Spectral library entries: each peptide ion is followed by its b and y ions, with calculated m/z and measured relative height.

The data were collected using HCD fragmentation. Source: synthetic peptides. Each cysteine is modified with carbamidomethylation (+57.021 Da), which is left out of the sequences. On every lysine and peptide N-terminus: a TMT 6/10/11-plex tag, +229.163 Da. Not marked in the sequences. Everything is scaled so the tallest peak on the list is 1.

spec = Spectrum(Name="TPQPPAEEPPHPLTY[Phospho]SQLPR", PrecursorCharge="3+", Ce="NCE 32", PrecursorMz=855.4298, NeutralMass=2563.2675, mz=np.array([175.12, 272.17, 331.22, 385.26, 513.31, 556.33, 577.78, 600.35, 646.31, 653.38, 694.84, 705.86, 743.37, 754.39, 807.89, 810.93, 821.47, 843.38, 861.46, 907.93, 944.42, 950.51, 1004.98, 1057.51, 1079.56, 1090.52, 1117.54, 1147.06, 1154.56, 1176.61, 1291.62, 1388.67, 1410.72, 1485.72]), intensity=np.array([0.06, 0.23, 0.40, 0.03, 0.01, 0.62, 0.19, 0.03, 0.12, 0.02, 0.07, 0.25, 1.00, 0.02, 0.02, 0.04, 0.06, 0.05, 0.02, 0.03, 0.10, 0.18, 0.23, 0.09, 0.67, 0.04, 0.07, 0.05, 0.75, 0.03, 0.09, 0.09, 0.05, 0.06]), assignment=["y1", "y2", "b1", "y3", "y4", "b3", "y9++", "y5", "y10++", "b4", "y11++", "b11++", "y12++", "b12++", "y13++", "b13++", "b6", "y6", "b14++", "y15++", "y7", "b7", "y17++", "y8", "b8", "b17++", "y19++", "b18++", "y9", "b9", "y10", "y11", "b11", "y12"])

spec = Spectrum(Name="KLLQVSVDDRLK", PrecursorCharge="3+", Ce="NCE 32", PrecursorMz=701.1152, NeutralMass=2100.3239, mz=np.array([323.23, 376.28, 380.75, 407.30, 471.33, 489.36, 520.87, 531.31, 564.38, 580.85, 587.43, 613.92, 645.46, 671.43, 728.94, 757.96, 760.49, 806.99, 1341.85, 1456.88]), intensity=np.array([0.54, 0.24, 1.00, 0.07, 0.10, 0.13, 0.07, 0.03, 0.08, 0.03, 0.05, 0.03, 0.02, 0.08, 0.06, 0.06, 0.07, 0.07, 0.20, 0.09]), assignment=["y3++", "y1", "y4++", "b3++", "b4++", "y2", "b5++", "y7++", "b6++", "y8++", "b1", "b7++", "y3", "b8++", "b9++", "y11++", "y4", "b10++", "b8", "b9"])

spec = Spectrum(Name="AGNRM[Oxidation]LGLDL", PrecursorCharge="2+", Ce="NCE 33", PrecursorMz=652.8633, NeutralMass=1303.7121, mz=np.array([132.10, 247.13, 301.21, 358.23, 388.21, 444.75, 472.27, 473.26, 529.80, 530.32, 587.32, 628.37, 1004.52]), intensity=np.array([0.03, 0.16, 0.13, 0.02, 0.07, 0.03, 0.03, 0.05, 0.10, 0.08, 1.00, 0.03, 0.02]), assignment=["y1", "y2", "b1", "b2", "b5++", "b6++", "b3", "b7++", "b8++", "y5", "b9++", "b4", "y9"])

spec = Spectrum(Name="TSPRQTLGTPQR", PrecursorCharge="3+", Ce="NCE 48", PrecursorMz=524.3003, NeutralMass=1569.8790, mz=np.array([175.12, 200.62, 303.18, 331.22, 336.21, 400.23, 418.25, 450.76, 501.28, 507.30, 535.81, 558.30, 577.33, 586.34, 620.84, 671.38, 698.89, 772.43, 900.49, 1070.62]), intensity=np.array([1.00, 0.04, 0.05, 0.30, 0.27, 0.55, 0.93, 0.17, 0.08, 0.08, 0.32, 0.52, 0.21, 0.15, 0.04, 0.29, 0.04, 0.20, 0.12, 0.01]), assignment=["y1", "y3++", "y2", "b1", "b4++", "y3", "b2", "b6++", "y4", "b7++", "b8++", "y5", "y10++", "b9++", "y11++", "y6", "b11++", "y7", "y8", "b8"])

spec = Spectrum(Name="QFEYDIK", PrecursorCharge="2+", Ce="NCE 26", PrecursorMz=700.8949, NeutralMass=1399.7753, mz=np.array([358.23, 376.28, 489.36, 505.30, 604.39, 634.34, 767.45, 797.40, 896.49, 912.43, 1025.51, 1043.56]), intensity=np.array([0.40, 0.27, 1.00, 0.13, 0.11, 0.26, 0.21, 0.06, 0.11, 0.75, 0.11, 0.30]), assignment=["b1", "y1", "y2", "b2", "y3", "b3", "y4", "b4", "y5", "b5", "b6", "y6"])

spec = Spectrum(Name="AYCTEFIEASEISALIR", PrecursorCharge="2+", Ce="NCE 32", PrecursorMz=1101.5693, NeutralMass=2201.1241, mz=np.array([175.12, 288.20, 301.21, 401.29, 464.27, 559.36, 601.34, 624.30, 672.44, 725.35, 801.48, 854.39, 888.51, 959.55, 1001.46, 1088.59, 1114.54, 1201.68, 1243.59, 1314.62, 1348.75, 1401.66, 1477.79, 1530.70, 1578.84, 1643.78, 1738.87, 1901.93]), intensity=np.array([0.66, 0.12, 1.00, 0.09, 0.60, 0.17, 0.27, 0.46, 0.42, 0.25, 0.09, 0.85, 0.25, 0.57, 0.84, 0.59, 0.51, 0.36, 0.50, 0.22, 0.51, 0.13, 0.23, 0.18, 0.31, 0.09, 0.27, 0.22]), assignment=["y1", "y2", "b1", "y3", "b2", "y5", "y11++", "b3", "y6", "b4", "y7", "b5", "y8", "y9", "b6", "y10", "b7", "y11", "b8", "b9", "y12", "b10", "y13", "b11", "y14", "b12", "y15", "y16"])

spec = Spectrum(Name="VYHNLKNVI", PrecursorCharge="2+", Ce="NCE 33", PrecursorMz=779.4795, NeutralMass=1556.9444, mz=np.array([329.24, 492.30, 607.38, 615.36, 629.36, 664.40, 702.47, 713.93, 743.40, 815.56, 856.49, 929.60, 1066.66, 1229.72]), intensity=np.array([0.68, 0.56, 0.44, 0.19, 0.30, 0.84, 0.25, 1.00, 0.22, 0.20, 0.14, 0.46, 0.35, 0.42]), assignment=["b1", "b2", "b6++", "y8++", "b3", "b7++", "y4", "b8++", "b4", "y5", "b5", "y6", "y7", "y8"])

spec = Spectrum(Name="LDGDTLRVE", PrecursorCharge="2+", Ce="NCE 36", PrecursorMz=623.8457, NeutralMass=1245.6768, mz=np.array([148.06, 247.13, 343.25, 403.23, 458.28, 500.78, 515.30, 516.31, 550.32, 617.36, 630.33, 731.38, 732.39, 789.41, 844.46, 904.44]), intensity=np.array([0.11, 0.15, 0.26, 0.05, 0.74, 1.00, 0.09, 0.12, 0.13, 0.98, 0.98, 0.51, 0.14, 0.68, 0.21, 0.19]), assignment=["y1", "y2", "b1", "y3", "b2", "b7++", "b3", "y4", "b8++", "y5", "b4", "b5", "y6", "y7", "b6", "y8"])

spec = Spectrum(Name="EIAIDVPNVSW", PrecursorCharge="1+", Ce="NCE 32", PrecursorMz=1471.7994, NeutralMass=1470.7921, mz=np.array([359.21, 472.30, 543.33, 602.29, 656.42, 771.45, 870.51, 967.57, 1081.61, 1180.68]), intensity=np.array([0.10, 0.12, 0.23, 0.06, 0.14, 1.00, 0.35, 0.01, 0.03, 0.02]), assignment=["b1", "b2", "b3", "y5", "b4", "b5", "b6", "b7", "b8", "b9"])

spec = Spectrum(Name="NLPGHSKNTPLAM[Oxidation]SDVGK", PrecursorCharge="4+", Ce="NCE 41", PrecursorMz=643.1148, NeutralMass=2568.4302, mz=np.array([344.21, 374.72, 376.28, 398.24, 418.23, 433.30, 436.26, 457.30, 469.94, 502.29, 532.37, 539.99, 554.35, 563.67, 596.86, 611.37, 647.39, 653.89, 704.41, 734.42, 748.43, 809.48, 845.00, 1162.63]), intensity=np.array([0.19, 0.12, 0.16, 0.07, 0.07, 1.00, 0.21, 0.30, 0.23, 0.11, 0.40, 0.14, 0.02, 0.07, 0.06, 0.24, 0.20, 0.17, 0.14, 0.24, 0.03, 0.10, 0.05, 0.02]), assignment=["b1", "b5++", "y1", "b7+++", "b6++", "y2", "b8+++", "b2", "b9+++", "b10+++", "y3", "b11+++", "b3", "b12+++", "b7++", "b4", "y4", "b8++", "b9++", "y5", "b5", "b11++", "b12++", "y9"])

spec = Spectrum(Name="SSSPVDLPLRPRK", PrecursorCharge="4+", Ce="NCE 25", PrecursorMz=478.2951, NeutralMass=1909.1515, mz=np.array([370.26, 491.27, 498.34, 612.39, 802.41]), intensity=np.array([1.00, 0.06, 0.06, 0.06, 0.28]), assignment=["y7+++", "b3", "y6++", "y8++", "b6"])

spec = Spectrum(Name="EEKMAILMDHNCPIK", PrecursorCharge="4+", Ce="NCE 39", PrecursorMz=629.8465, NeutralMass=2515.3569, mz=np.array([293.71, 359.21, 373.73, 376.28, 423.26, 488.78, 489.36, 499.28, 524.30, 552.97, 580.84, 586.41, 590.98, 637.38, 644.32, 702.90, 746.44, 760.42, 828.95, 860.49]), intensity=np.array([0.08, 0.06, 0.04, 0.99, 0.04, 0.10, 0.28, 0.07, 0.38, 0.15, 0.53, 0.92, 0.21, 0.42, 0.05, 0.13, 0.18, 1.00, 0.05, 0.07]), assignment=["y3++", "b1", "y4++", "y1", "b3++", "b4++", "y2", "y6++", "b5++", "b10+++", "b6++", "y3", "b11+++", "b7++", "b12+++", "b8++", "y4", "b9++", "b10++", "y5"])

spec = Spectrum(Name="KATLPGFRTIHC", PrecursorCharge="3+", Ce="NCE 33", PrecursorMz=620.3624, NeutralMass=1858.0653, mz=np.array([179.05, 294.22, 316.11, 329.74, 380.26, 429.19, 436.80, 485.33, 494.25, 513.84, 530.24, 550.79, 587.37, 587.43, 658.47, 665.42, 715.95, 759.51, 772.49, 841.02, 872.60, 890.43, 987.48, 1100.57, 1201.61, 1272.65]), intensity=np.array([0.62, 0.19, 0.32, 0.19, 1.00, 0.03, 0.85, 0.03, 0.24, 0.05, 0.04, 0.03, 0.04, 0.03, 0.03, 0.05, 0.06, 0.12, 0.13, 0.15, 0.09, 0.06, 0.59, 0.08, 0.05, 0.04]), assignment=["y1", "b1++", "y2", "b2++", "b3++", "y3", "b4++", "b5++", "y8++", "b6++", "y4", "y9++", "b7++", "b1", "b2", "b8++", "b9++", "b3", "b10++", "b11++", "b4", "y7", "y8", "y9", "y10", "y11"])

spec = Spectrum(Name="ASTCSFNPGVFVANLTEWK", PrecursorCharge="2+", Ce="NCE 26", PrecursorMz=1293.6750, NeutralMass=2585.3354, mz=np.array([301.21, 376.28, 388.24, 489.29, 562.36, 649.32, 691.40, 736.35, 792.45, 883.42, 997.46, 1019.57, 1090.61, 1094.51, 1151.54, 1189.68, 1250.60, 1336.75, 1397.67, 1589.89]), intensity=np.array([0.14, 0.34, 0.09, 0.07, 0.48, 0.10, 0.13, 0.16, 0.24, 0.33, 1.00, 0.18, 0.29, 0.07, 0.11, 0.20, 0.39, 0.34, 0.09, 0.38]), assignment=["b1", "y1", "b2", "b3", "y2", "b4", "y3", "b5", "y4", "b6", "b7", "y6", "y7", "b8", "b9", "y8", "b10", "y9", "b11", "y12"])